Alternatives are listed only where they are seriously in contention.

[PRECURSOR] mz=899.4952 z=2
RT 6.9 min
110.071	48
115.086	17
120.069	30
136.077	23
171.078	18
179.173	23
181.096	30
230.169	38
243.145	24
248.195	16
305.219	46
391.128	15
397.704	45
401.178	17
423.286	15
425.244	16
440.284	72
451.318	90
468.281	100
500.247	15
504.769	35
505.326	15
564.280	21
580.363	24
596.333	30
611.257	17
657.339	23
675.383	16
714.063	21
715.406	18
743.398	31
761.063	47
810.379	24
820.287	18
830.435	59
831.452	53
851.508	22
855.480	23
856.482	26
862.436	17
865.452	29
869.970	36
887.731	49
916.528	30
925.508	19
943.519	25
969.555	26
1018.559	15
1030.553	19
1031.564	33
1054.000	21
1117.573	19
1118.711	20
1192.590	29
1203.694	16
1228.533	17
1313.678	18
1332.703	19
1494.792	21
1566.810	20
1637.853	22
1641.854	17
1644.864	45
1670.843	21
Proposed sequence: (tmtpro)-YQFSLSSTEK(tmtpro) [near certain, 99%]
PTMs: a TMTpro tag on the N-terminus and a TMTpro tag on K10
Chemical formula: C69[13C]14H130N14[15N]4O25
Calculated mass: 1796.9806 Da
Error: -2.6 ppm
Bonds covered: 9 of 9
Protein: Endoplasmic reticulum aminopeptidase 1 (ERAP1, Q9NZ08)
Protein positions: 789-798
Fragment annotation: 451.32 is y1+; 580.36 is y2+; 855.48 is y5+; 468.28 is b1+; 596.33 is b2+; 743.40 is b3+; 830.44 is b4+; 943.52 is b5+; 1030.55 is b6+; 1117.57 is b7+; 1313.68 is y9-NH3+; 657.34 is y9-NH3++; 925.51 is b5-H2O+; 440.28 is a1+; 715.41 is a3+; 136.08 is imm Y

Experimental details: This sample is of Homo sapiens origin. Sample conditions: run type: fraction series; material: spinal cord tissue; extract: high-pH reversed-phase peptide fraction; fraction: 05. Peptides were produced with trypsin as the protease. MS/MS on Orbitrap Astral, fragmentation by HCD.